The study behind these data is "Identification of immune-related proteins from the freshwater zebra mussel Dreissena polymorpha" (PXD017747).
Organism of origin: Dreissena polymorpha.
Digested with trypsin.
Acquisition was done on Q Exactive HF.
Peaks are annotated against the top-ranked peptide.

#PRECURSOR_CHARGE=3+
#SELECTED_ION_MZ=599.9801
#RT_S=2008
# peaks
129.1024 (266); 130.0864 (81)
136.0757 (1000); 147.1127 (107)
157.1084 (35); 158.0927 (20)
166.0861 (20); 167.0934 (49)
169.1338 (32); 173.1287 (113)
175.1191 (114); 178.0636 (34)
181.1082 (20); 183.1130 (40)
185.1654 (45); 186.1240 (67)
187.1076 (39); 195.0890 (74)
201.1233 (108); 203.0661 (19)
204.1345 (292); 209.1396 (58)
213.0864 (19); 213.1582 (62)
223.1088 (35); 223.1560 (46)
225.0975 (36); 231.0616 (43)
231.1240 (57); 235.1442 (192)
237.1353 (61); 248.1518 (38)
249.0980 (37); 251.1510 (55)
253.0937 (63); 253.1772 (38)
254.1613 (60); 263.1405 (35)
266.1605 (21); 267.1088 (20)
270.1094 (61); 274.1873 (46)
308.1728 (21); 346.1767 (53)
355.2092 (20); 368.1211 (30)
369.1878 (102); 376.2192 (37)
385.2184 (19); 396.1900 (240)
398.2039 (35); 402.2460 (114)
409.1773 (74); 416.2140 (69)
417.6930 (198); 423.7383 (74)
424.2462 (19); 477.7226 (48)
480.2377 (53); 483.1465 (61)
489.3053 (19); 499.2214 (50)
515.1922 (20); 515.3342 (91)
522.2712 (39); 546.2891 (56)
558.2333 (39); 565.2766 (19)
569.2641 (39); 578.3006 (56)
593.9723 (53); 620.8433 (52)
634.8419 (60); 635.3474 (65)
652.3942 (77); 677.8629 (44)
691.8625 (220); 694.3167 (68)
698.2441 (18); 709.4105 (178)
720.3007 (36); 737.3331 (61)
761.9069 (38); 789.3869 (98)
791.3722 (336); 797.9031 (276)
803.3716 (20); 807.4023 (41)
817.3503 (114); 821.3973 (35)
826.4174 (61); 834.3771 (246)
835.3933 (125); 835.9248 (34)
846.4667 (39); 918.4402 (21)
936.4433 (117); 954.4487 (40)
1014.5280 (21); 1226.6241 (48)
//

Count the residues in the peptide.
Its length is 16 residues.

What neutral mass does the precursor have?
It comes to 1796.918 Da, via (m/z − 1.00728) × 3.

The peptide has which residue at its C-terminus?
Lysine, symbol K.

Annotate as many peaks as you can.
{"129.1024": "y1-H2O", "130.0864": "y1-NH3", "136.0757": "imm(Y)", "147.1127": "y1", "186.1240": "y2-H2O", "187.1076": "y2-NH3", "204.1345": "y2", "237.1353": "b2-NH3", "254.1613": "b2", "270.1094": "internal PDG", "369.1878": "b3", "398.2039": "y4-H2O", "416.2140": "y4", "480.2377": "b8++", "569.2641": "b5", "578.3006": "b10++", "593.9723": "prec-H2O+++", "634.8419": "b11++", "635.3474": "b11++ M+1", "691.8625": "b12++", "789.3869": "b14-NH3++", "797.9031": "b14++", "803.3716": "b7", "826.4174": "b15++"}

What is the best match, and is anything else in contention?
RPDAEYARPVINPDGK
Confidence: almost certain